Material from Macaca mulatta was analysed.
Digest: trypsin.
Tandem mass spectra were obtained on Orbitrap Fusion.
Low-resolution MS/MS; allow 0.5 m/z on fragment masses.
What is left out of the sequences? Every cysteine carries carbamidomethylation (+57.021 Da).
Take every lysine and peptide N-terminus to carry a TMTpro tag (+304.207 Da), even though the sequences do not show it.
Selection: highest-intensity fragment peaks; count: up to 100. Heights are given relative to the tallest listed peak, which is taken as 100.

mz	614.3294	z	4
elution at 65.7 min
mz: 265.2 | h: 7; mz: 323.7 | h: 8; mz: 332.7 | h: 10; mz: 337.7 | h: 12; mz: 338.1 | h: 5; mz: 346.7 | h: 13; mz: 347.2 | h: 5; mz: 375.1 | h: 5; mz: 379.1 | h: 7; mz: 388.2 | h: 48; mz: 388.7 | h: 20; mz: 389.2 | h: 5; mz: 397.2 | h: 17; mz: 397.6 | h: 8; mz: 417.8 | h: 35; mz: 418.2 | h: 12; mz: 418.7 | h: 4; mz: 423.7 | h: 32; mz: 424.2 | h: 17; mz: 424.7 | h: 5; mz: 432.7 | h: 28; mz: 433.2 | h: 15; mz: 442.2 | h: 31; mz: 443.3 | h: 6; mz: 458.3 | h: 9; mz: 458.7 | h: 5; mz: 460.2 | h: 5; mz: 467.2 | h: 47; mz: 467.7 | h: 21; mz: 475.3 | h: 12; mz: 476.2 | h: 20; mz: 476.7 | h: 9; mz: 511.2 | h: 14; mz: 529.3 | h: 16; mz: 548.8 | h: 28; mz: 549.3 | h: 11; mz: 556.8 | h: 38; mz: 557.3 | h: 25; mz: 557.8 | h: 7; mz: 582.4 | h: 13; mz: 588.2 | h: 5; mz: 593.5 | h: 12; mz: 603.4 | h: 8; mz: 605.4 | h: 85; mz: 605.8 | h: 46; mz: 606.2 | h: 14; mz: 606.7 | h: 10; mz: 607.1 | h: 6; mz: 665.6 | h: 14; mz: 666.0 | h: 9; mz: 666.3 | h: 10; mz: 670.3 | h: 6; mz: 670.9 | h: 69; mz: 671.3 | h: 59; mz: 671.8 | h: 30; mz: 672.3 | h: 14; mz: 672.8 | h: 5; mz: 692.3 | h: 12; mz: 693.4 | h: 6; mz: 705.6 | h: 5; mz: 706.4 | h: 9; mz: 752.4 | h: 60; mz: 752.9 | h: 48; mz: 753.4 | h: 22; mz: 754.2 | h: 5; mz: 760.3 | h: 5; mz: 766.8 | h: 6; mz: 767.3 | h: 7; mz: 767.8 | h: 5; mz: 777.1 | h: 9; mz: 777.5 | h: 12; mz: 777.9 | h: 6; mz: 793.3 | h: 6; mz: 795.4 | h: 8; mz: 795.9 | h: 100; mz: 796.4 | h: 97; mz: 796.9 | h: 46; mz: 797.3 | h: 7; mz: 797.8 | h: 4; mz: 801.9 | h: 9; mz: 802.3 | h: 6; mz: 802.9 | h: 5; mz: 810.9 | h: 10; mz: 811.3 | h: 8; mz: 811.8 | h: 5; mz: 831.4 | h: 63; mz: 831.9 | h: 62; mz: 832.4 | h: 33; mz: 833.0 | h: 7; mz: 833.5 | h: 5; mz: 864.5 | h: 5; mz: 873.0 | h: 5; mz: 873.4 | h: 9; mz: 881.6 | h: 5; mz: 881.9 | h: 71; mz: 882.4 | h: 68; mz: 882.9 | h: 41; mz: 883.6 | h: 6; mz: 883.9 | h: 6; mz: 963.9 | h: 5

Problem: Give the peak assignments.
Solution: y4²⁺ at 417.8, y5²⁺ +D at 475.3, y6²⁺ +Y at 556.8, y8²⁺ +DI at 670.9, y9²⁺ +Y at 752.4, y10²⁺ +S at 795.9, y11²⁺ +A at 831.4, y12²⁺ +T at 881.9, b1 +H at 442.2, b2 +S at 529.3, b3 +Y at 692.3, b3²⁺ at 346.7, b4 +T at 793.3, b4²⁺ at 397.2, b5 +A at 864.5, b5²⁺ at 432.7, b6²⁺ +S at 476.2, b11²⁺ at 810.9, b2-H2O at 511.2, b1+i at 443.3, b3+i at 693.4

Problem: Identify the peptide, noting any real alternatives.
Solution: HSYTASYDIYDLNKR
ID confidence: secure, 99%

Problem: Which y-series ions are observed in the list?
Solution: y4, y5, y6, y8, y9, y10, y11 and y12.

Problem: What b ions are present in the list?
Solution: b1, b2, b3, b4, b5, b6 and b11.

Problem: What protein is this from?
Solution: Dipeptidyl peptidase 4 (DPP4, F6VRB0), residues 126 to 140 (other genes whose proteins hold it: 1).

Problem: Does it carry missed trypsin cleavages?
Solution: Cleavage did not occur after K14; the total is 1.